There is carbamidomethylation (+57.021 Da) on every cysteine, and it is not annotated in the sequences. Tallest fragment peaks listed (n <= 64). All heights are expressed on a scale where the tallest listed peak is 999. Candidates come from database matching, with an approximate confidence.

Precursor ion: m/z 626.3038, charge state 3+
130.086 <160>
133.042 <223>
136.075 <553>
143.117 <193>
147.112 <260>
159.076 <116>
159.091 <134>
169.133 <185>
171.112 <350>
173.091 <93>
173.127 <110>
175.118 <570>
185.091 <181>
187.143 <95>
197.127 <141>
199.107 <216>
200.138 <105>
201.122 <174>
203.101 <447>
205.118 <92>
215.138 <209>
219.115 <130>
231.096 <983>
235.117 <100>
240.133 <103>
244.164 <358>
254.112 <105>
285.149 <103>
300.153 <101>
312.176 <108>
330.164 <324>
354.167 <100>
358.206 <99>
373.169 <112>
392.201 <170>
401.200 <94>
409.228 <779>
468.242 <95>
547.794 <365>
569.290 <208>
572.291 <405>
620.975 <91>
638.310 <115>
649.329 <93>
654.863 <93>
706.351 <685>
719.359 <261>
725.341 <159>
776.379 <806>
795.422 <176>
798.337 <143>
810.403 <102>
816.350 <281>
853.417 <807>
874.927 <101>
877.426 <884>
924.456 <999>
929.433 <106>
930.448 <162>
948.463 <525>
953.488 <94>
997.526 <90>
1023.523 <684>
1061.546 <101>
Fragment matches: y1 +R = 175.12, y2 +H = 312.18, y3 +P = 409.23, y3 2+ = 205.12, y4 +Y = 572.29, y5 +F = 719.36, y6 +G = 776.38, y7 +T = 877.43, y8 +A = 948.46, y9 +L = 1061.55, b2 +TP = 199.11, b4 +SS = 373.17, b6 +PV = 569.29, b8 +SC = 816.35, b9 +L = 929.43, y3-NH3 = 392.20, y8-H2O = 930.45, b7-H2O = 638.31, b8-H2O = 798.34, a2 = 171.11, int. TG = 159.08, int. PV-CO = 169.13, int. AT = 173.09, int. PS = 185.09, int. PV = 197.13, int. PH = 235.12, int. PSSPV = 468.24, imm(C(cam)) = 133.04, imm(Y) = 136.08
Proposed sequence: TPSSPVSCLATGFYPHR (99%)
Modified residues: only the fixed ones; Chemical formula: C83H125N23O25S; Calculated monoisotopic mass: 1875.8938 Da; Explained intensity: 48%; Residues whose order the peaks leave open: T1-P2, P5-V6, S7-C8

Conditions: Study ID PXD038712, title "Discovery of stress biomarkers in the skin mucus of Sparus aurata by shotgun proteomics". Organism of origin: Sparus aurata. Conditions of this sample: material: skin mucus; treatment: hypoxia. The digestion used trypsin. The mass spectrometer was Q Exactive.